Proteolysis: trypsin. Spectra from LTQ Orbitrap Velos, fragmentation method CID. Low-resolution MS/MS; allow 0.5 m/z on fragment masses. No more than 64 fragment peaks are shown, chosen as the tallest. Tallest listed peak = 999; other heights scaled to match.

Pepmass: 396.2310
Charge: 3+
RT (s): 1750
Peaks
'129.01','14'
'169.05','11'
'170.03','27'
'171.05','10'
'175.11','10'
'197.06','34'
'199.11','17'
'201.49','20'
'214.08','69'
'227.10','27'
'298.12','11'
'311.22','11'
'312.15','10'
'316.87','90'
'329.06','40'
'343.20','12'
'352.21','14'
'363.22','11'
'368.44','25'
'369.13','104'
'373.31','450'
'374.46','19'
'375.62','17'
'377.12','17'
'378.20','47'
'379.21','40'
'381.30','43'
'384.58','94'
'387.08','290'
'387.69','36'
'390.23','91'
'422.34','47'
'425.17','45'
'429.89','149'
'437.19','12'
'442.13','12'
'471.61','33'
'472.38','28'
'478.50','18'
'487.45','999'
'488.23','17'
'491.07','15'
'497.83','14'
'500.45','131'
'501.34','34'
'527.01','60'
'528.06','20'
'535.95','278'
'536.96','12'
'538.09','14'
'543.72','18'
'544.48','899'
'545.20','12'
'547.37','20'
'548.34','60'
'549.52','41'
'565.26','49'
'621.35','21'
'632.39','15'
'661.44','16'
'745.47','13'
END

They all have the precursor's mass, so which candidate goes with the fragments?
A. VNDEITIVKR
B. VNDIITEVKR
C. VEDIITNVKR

Answer: B (VNDIITEVKR).

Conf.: almost certain
Peak assignments:
b2-NH3 197.06
b2 214.08
y5²⁺ 316.87
b3 329.06
y6²⁺ 373.31
prec-H2O³⁺ 390.23
b4-NH3 425.17
y7²⁺ 429.89
y8²⁺ 487.45
y9²⁺ 544.48